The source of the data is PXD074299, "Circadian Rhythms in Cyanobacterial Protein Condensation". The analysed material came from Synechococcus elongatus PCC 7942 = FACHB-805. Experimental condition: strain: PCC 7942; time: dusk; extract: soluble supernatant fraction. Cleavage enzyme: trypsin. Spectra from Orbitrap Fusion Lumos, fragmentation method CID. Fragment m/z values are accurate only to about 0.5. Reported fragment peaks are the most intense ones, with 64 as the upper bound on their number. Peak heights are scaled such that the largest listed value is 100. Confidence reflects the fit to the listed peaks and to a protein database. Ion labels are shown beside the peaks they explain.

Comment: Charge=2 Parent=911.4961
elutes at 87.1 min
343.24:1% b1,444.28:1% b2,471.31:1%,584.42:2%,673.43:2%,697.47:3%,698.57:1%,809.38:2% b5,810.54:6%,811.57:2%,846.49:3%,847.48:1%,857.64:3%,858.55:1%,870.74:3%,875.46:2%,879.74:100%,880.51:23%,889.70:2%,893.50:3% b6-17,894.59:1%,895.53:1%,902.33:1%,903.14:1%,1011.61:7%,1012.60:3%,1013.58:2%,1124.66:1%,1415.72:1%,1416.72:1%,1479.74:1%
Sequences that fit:
1) (+229.16)-LTMSM(+15.99)TPPLVSMLR | speculative
2) (+229.16)-LTM(+15.99)SMTPPLVSMLR | speculative
Measured neutral mass: 1820.978 Da